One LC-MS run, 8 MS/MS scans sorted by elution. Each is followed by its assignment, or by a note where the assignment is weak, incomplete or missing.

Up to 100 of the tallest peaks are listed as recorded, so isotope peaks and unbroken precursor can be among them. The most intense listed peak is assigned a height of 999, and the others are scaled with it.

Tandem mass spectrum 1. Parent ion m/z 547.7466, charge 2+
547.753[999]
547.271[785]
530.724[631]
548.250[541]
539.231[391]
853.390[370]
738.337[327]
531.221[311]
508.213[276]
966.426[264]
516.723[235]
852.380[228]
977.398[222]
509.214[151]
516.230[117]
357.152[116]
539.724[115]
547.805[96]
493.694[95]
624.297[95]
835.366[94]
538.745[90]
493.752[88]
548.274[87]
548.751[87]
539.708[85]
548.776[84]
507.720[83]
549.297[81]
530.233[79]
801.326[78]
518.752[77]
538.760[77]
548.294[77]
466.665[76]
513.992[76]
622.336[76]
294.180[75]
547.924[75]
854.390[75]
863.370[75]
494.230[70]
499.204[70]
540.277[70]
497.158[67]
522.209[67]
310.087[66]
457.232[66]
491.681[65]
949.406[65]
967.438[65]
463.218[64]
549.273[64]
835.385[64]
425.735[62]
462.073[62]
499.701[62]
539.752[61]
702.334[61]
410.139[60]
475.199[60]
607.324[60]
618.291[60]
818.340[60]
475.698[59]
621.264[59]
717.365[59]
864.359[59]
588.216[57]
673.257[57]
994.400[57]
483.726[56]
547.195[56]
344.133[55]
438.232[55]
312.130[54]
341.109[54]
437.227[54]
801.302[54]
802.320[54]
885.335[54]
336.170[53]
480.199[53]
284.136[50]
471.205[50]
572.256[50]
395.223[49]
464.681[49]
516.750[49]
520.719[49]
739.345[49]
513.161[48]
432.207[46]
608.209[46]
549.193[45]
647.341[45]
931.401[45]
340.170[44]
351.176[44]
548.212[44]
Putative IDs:
* [+57.0215]-ANNNDNTFK, highly likely
Error: -0.2 ppm; Measured neutral mass: 1093.479 Da; Order taken from the database: D5-N6, F8-K9
Fragment annotation: 294.180 -> y2 | 357.152 -> b3 | 395.223 -> y3 | 475.199 -> y8-NH3²⁺ | 475.698 -> y8-NH3²⁺+i | 483.726 -> y8²⁺ | 538.745 -> prec-H2O²⁺ | 539.231 -> prec-NH3²⁺ | 624.297 -> y5 | 738.337 -> y6 | 739.345 -> y6+i | 801.302 -> b7 | 835.366 -> y7-NH3 | 852.380 -> y7 | 949.406 -> y8-NH3 | 966.426 -> y8 | 967.438 -> y8+i

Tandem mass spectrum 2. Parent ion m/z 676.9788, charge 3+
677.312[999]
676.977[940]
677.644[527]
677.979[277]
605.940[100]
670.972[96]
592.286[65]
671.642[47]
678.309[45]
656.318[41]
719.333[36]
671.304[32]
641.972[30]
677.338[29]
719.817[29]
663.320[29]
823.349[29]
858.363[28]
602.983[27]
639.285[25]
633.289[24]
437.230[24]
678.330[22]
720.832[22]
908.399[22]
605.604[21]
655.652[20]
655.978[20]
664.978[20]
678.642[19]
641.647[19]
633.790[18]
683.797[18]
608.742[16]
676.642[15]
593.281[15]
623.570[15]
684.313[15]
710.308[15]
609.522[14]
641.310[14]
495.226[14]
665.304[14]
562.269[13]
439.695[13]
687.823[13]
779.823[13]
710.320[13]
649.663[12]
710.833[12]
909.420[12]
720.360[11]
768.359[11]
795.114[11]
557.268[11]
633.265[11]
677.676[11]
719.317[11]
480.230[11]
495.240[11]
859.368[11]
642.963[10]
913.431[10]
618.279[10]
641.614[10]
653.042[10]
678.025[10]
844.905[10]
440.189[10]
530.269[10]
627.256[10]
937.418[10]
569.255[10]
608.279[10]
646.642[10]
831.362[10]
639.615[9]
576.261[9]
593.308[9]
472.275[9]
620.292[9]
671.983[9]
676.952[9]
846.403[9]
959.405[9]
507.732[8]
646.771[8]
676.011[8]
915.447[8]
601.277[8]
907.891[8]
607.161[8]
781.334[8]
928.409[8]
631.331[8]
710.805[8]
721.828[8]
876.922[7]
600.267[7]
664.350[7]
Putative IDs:
* LTVASHEEM[+15.9949]HNTAPPGQGH, almost certain
Error: +1.3 ppm; Measured neutral mass: 2027.915 Da; Order taken from the database: A4-S5, H6-M9, P15-G16, Q17-G18
Fragment annotation: 472.275 -> b5 | 495.226 -> y5 | 507.732 -> b9²⁺ | 576.261 -> b10²⁺ | 592.286 -> y6 | 605.604 -> y17³⁺ | 633.289 -> b11²⁺ | 633.790 -> b11²⁺+i | 639.285 -> y18³⁺ | 639.615 -> y18³⁺+i | 663.320 -> y7 | 670.972 -> prec-H2O³⁺ | 671.304 -> prec-H2O³⁺+i | 671.642 -> prec-H2O³⁺+2i | 676.977 -> prec³⁺ | 677.312 -> prec³⁺+i | 677.644 -> prec³⁺+2i | 677.979 -> prec³⁺+3i | 683.797 -> b12²⁺ | 710.320 -> b13-H2O²⁺ | 719.317 -> b13²⁺ | 720.360 -> b7-H2O | 844.905 -> b16²⁺ | 858.363 -> y16²⁺ | 907.891 -> y17²⁺ | 928.409 -> b18-H2O²⁺ | 937.418 -> b18²⁺

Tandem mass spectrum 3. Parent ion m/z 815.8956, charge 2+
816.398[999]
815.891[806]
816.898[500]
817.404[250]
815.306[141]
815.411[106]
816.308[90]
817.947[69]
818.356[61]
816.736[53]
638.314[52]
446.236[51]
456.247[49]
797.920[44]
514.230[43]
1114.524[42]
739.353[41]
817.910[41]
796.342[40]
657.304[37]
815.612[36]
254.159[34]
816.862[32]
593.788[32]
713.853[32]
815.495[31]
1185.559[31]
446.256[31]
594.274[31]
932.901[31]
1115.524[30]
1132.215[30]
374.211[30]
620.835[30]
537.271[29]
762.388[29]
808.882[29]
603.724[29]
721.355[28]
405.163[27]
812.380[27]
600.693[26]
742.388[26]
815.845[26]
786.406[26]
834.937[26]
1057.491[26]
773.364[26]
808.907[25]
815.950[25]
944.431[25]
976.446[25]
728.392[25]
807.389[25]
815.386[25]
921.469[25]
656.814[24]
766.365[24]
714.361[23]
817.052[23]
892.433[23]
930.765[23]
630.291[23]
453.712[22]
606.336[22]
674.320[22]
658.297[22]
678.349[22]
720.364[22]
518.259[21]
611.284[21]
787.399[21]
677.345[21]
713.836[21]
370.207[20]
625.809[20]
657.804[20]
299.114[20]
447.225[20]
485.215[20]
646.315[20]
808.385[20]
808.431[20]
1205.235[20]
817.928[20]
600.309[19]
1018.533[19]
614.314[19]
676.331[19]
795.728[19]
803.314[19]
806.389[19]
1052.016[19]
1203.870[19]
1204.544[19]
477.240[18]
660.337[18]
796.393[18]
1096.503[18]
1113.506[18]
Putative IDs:
* FGIQAQ[+0.9840]M[+15.9949]VTTDFQK, more likely than not
* FGIQ[+0.9840]AQM[+15.9949]VTTDFQK, less likely
Measured neutral mass: 1629.777 Da
Fragment annotation for the leading candidate: 370.207 -> int. GIQA | 446.236 -> b4 | 537.271 -> y4 | 638.314 -> y5 | 646.315 -> b6 | 657.304 -> y11²⁺ | 657.804 -> y11²⁺+i | 713.853 -> y12²⁺ | 714.361 -> y12²⁺+i | 721.355 -> y6-H2O | 739.353 -> y6 | 807.389 -> prec-NH3²⁺ | 815.891 -> prec²⁺ | 816.398 -> prec²⁺+i | 816.898 -> prec²⁺+2i | 817.404 -> prec²⁺+3i | 892.433 -> b8 | 921.469 -> y8-CH4SO | 976.446 -> b9-NH3 | 1096.503 -> y9-H2O | 1114.524 -> y9 | 1115.524 -> y9+i | 1185.559 -> y10

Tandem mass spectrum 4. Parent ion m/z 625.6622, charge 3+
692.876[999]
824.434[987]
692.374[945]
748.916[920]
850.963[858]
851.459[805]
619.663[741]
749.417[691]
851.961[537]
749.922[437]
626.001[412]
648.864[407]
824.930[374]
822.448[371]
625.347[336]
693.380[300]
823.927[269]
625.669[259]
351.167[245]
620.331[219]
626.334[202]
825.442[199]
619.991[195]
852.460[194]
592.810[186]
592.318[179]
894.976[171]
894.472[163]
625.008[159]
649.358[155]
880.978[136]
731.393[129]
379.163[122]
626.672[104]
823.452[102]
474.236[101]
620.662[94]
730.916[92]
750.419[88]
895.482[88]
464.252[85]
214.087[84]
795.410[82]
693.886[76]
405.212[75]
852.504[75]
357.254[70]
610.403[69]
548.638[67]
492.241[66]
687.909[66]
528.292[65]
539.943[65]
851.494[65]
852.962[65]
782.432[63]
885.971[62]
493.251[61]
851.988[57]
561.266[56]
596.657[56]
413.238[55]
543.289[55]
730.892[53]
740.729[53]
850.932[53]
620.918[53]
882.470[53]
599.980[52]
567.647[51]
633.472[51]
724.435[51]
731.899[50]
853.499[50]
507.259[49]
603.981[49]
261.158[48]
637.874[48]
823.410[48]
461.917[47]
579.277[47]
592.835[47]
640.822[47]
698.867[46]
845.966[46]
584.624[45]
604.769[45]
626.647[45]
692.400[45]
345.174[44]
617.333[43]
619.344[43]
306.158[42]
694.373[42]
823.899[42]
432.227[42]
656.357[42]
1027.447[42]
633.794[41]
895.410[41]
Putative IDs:
* SSGFLSIEW[+15.9949]QNPRPLK, more likely than not
Measured neutral mass: 1873.965 Da
Fragment annotation: 261.158 -> int. FL | 351.167 -> a4 | 357.254 -> y3 | 379.163 -> b4 | 405.212 -> int. SGFL | 464.252 -> a5 | 474.236 -> b5-H2O | 492.241 -> b5 | 548.638 -> y13³⁺ | 561.266 -> b6-H2O | 567.647 -> y14³⁺ | 579.277 -> b6 | 592.318 -> y9²⁺ | 596.657 -> y15³⁺ | 610.403 -> y5 | 619.663 -> prec-H2O³⁺ | 648.864 -> y10²⁺ | 692.374 -> b7 | 693.380 -> b7+i | 724.435 -> y6 | 748.916 -> y12²⁺ | 749.417 -> y12²⁺+i | 749.922 -> y12²⁺+2i | 750.419 -> y12²⁺+3i | 822.448 -> y13²⁺ | 850.963 -> y14²⁺ | 851.459 -> y14²⁺+i | 851.961 -> y14²⁺+2i | 852.460 -> y14²⁺+3i | 852.504 -> y7 | 885.971 -> y15-NH3²⁺ | 894.472 -> y15²⁺ | 894.976 -> y15²⁺+i | 895.482 -> y15²⁺+2i

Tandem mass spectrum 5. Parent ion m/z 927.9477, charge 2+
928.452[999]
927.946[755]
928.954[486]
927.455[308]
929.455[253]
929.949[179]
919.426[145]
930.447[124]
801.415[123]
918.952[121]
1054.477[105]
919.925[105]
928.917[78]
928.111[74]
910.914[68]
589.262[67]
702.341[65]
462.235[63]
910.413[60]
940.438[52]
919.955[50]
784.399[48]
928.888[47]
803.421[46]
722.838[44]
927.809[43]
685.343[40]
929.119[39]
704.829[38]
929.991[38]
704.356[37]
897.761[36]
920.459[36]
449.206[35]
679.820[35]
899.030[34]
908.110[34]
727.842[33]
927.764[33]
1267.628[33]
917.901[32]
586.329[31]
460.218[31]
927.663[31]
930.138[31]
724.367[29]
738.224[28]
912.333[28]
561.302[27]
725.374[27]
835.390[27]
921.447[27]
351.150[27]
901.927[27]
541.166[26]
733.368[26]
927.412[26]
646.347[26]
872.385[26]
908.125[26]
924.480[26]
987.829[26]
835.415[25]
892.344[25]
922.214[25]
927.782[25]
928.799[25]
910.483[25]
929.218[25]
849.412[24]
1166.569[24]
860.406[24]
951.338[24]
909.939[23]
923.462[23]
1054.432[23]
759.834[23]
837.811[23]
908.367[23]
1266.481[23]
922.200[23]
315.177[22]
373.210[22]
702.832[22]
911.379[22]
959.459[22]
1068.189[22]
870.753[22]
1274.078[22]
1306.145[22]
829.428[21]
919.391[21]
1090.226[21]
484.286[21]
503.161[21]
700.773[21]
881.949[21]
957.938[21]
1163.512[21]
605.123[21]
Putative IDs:
* VSAW[+15.9949]ELVNSEYVSEAR, more likely than not
Measured neutral mass: 1853.881 Da
Fragment annotation: 460.218 -> b4 | 462.235 -> y4 | 561.302 -> y5 | 589.262 -> b5 | 702.341 -> b6 | 724.367 -> y6 | 725.374 -> y6+i | 801.415 -> b7 | 835.390 -> y7-H2O | 918.952 -> prec-H2O²⁺ | 919.426 -> prec-NH3²⁺ | 919.925 -> prec-NH3²⁺+i | 927.946 -> prec²⁺ | 928.452 -> prec²⁺+i | 940.438 -> y8 | 1054.477 -> y9

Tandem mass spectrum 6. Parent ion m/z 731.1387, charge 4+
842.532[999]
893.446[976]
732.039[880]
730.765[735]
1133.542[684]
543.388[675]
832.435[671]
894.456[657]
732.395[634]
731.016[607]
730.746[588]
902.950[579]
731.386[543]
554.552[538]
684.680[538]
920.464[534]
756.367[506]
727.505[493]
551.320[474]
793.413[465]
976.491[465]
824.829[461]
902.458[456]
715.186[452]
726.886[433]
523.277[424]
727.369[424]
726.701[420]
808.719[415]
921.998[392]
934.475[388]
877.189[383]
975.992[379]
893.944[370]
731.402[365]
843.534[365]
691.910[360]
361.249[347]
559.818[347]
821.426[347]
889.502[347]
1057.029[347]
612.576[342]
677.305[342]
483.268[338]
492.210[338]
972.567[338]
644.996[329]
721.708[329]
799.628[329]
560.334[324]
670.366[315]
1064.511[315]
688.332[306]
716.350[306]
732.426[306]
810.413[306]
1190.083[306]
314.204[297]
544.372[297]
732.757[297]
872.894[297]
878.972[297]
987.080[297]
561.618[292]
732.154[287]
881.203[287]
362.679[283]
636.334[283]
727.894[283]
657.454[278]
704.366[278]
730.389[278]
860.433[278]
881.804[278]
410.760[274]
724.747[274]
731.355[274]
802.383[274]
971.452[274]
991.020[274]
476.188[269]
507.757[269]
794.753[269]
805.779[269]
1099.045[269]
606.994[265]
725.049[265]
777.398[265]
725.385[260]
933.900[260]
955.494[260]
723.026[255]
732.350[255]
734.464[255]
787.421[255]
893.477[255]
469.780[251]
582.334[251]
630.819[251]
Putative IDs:
* IAQ[+0.9840]KDIEQSIKSETSGSFEDALLAIVK, about even
* IAQKDIEQ[+0.9840]SIKSETSGSFEDALLAIVK, less likely
Measured neutral mass: 2920.526 Da
Fragment annotation for the leading candidate: 507.757 -> b9²⁺ | 543.388 -> y5 | 551.320 -> y10-NH3²⁺ | 559.818 -> y10²⁺ | 670.366 -> b6 | 726.886 -> prec-NH3⁴⁺ | 727.369 -> b13-H2O²⁺ | 727.505 -> y7 | 821.426 -> b15-H2O²⁺ | 842.532 -> y8 | 843.534 -> y8+i | 893.446 -> b17-H2O²⁺ | 893.944 -> b17-H2O²⁺+i | 902.458 -> b17²⁺ | 975.992 -> b18²⁺ | 976.491 -> b18²⁺+i | 1133.542 -> b21²⁺ | 1190.083 -> b22²⁺

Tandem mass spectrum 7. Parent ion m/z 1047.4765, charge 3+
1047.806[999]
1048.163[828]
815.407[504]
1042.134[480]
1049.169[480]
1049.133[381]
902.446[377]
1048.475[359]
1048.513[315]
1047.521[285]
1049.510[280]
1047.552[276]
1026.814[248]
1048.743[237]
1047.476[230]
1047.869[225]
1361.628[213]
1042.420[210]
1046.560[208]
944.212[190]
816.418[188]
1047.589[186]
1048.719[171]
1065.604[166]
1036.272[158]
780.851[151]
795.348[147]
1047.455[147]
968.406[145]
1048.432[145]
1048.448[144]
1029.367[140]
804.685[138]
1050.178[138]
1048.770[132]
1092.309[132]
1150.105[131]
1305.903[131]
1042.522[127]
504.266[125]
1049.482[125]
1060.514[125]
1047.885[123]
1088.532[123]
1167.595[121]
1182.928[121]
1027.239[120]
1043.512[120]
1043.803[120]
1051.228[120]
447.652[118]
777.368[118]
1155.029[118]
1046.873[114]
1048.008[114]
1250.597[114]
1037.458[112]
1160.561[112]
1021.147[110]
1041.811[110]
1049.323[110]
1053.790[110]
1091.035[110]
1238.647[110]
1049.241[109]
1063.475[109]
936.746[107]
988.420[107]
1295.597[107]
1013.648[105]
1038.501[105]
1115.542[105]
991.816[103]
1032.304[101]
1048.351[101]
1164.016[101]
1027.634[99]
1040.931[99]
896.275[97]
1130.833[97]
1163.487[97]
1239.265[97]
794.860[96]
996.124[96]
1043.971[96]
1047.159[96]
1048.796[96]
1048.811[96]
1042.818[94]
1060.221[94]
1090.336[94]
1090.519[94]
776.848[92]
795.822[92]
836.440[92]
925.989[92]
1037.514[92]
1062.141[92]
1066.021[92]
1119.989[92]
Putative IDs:
* YLGDQDATM[+15.9949]SILDISMM[+31.9898]TGFSPDVEDLK, less likely
* YLGDQDATM[+15.9949]SILDISM[+31.9898]MTGFSPDVEDLK, less likely
* YLGDQDATMSILDISM[+31.9898]M[+15.9949]TGFSPDVEDLK, less likely
Measured neutral mass: 3139.408 Da
Fragment annotation for the leading candidate: 504.266 -> y4 | 794.860 -> y14²⁺ | 815.407 -> y7 | 816.418 -> y7+i | 902.446 -> y8 | 1047.476 -> prec³⁺ | 1088.532 -> y10-H2O

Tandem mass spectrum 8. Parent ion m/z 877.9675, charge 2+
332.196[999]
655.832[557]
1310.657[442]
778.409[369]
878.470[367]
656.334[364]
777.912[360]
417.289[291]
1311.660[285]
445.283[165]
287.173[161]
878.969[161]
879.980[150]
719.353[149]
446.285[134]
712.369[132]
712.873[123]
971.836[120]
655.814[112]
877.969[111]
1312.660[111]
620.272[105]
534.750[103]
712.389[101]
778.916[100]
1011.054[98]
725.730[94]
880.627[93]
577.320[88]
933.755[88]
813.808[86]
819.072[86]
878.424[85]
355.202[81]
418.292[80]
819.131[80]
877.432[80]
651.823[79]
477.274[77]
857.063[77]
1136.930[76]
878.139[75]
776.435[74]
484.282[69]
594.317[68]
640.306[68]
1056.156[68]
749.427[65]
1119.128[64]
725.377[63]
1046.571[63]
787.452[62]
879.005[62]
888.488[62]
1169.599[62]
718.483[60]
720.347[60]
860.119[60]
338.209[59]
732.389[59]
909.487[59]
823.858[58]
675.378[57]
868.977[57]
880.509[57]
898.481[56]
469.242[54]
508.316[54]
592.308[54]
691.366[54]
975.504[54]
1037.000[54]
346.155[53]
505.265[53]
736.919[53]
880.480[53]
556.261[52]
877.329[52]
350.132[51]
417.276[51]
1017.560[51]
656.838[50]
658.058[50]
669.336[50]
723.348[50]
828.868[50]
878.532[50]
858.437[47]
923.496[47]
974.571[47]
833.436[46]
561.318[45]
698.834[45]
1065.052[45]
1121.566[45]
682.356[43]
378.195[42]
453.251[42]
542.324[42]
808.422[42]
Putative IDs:
* IAFIPFSFLVDQW[+15.9949]R, about even
Measured neutral mass: 1753.920 Da
Fragment annotation: 332.196 -> b3 | 417.289 -> a4 | 418.292 -> a4+i | 445.283 -> b4 | 542.324 -> b5 | 620.272 -> y4 | 655.832 -> y10²⁺ | 656.334 -> y10²⁺+i | 656.838 -> y10²⁺+2i | 712.369 -> y11²⁺ | 712.873 -> y11²⁺+i | 719.353 -> y5 | 776.435 -> b7 | 868.977 -> prec-H2O²⁺ | 877.969 -> prec²⁺ | 923.496 -> b8 | 1310.657 -> y10 | 1311.660 -> y10+i | 1312.660 -> y10+2i

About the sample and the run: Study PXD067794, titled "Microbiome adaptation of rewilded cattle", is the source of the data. The sample analysed here came from Bos taurus. Sample conditions: material: feces; setting: rewilded free-ranging herd, forest and coastal foraging; extract: microbial cell protein, in-gel tryptic digest. Digestion protease: trypsin. The instrument was timsTOF Pro.